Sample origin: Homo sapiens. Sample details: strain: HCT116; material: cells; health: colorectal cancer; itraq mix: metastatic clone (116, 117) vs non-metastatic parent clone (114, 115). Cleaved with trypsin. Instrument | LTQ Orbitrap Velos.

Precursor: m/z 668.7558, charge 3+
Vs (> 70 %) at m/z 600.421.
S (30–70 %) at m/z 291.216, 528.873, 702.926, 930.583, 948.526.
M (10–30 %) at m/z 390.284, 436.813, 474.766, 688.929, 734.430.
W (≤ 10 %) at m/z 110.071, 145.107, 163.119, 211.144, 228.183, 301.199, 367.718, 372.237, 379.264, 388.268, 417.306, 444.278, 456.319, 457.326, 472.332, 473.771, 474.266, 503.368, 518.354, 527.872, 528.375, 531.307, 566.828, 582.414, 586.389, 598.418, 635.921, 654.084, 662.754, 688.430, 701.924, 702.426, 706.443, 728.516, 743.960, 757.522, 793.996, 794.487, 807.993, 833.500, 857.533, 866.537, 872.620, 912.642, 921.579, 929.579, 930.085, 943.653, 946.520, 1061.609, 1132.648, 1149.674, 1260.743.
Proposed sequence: [+144.1021]-K[+144.1021]TSEVDLAK[+144.1021]PLVK[+144.1021]
Est. probability: 0.99
Mods: an iTRAQ 4-plex tag on the N-terminus, an iTRAQ 4-plex tag on K1, an iTRAQ 4-plex tag on K9 and an iTRAQ 4-plex tag on K13 | Formula: C80[13C]12H162N20[15N]4O24 | Mass error: -1.1 ppm | Matched intensity: 72% | Cleavages seen: 11 of 12 | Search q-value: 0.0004 | Protein match: Programmed cell death 6-interacting protein (PDCD6IP, Q8WUM4) | Residues: 11-23
Annotated peaks: y4 at 600.421 | b9 2+ at 702.926 | y7 2+ at 528.873 | b6 at 948.526 | y1 at 291.216 | b6 2+ at 474.766 | y5 2+ at 436.813 | y2 at 390.284 | b4 at 734.430 | y6 2+ at 472.332 | int LAK[+144.1021] at 457.326 | y3 at 503.368 | b11 2+ at 807.993 | y12 2+ at 794.487 | y5 at 872.620 | b7 2+ at 531.307 | b5 at 833.500 | precursor-H2O 3+ at 662.754 | y9 2+ at 635.921 | b8 at 1132.648 | b4 2+ at 367.718 | b1 at 417.306 | b12 2+ at 857.533 | y4-H2O at 582.414 | y6 at 943.653 | b7 at 1061.609 | int PL at 211.144 | y8 2+ at 586.389 | b8 2+ at 566.828 | y11 2+ at 743.960 | b2 at 518.354